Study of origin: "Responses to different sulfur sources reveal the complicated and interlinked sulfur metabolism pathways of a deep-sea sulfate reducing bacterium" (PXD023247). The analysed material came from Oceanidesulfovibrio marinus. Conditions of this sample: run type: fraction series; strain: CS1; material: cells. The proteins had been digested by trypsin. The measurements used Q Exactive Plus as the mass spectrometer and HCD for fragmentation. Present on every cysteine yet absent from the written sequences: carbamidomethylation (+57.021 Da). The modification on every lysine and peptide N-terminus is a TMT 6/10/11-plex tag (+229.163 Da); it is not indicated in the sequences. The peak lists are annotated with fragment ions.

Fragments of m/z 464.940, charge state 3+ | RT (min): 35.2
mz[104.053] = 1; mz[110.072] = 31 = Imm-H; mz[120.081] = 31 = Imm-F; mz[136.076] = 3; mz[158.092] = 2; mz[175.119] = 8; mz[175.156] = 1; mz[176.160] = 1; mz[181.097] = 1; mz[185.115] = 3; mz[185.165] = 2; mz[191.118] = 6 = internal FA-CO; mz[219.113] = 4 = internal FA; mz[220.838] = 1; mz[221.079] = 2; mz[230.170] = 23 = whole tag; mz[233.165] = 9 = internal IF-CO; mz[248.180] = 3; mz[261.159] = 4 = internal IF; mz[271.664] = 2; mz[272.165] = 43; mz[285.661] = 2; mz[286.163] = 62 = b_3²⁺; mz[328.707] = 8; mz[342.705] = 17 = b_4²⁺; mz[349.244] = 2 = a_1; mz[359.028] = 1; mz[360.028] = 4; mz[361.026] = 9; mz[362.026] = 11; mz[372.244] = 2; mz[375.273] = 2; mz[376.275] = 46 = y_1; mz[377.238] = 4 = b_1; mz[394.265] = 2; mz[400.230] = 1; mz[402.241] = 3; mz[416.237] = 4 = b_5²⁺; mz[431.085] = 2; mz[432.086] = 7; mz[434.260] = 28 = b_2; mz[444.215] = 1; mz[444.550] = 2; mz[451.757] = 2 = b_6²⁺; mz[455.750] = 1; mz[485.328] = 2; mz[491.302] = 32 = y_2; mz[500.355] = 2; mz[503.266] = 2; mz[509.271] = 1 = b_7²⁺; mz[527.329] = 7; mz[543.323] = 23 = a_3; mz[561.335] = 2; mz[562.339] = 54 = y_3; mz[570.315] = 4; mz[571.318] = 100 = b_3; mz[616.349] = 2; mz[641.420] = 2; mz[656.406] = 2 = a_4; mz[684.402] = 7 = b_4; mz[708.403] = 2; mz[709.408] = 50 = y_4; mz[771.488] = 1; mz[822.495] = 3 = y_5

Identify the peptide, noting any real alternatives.
1. FGHIFADK, probability 99%

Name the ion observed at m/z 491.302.
What appears at m/z 491.302 is y_2, namely the last 2 residues (DK), charge 1+.

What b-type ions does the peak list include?
b1, b2, b3, b4, b5, b6 and b7.

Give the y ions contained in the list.
y1, y2, y3, y4 and y5.

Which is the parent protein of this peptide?
Tetratricopeptide repeat protein (E8L03_17325, A0ABX6NLK3), residues 182 to 189; number of other genes with the same peptide: 1.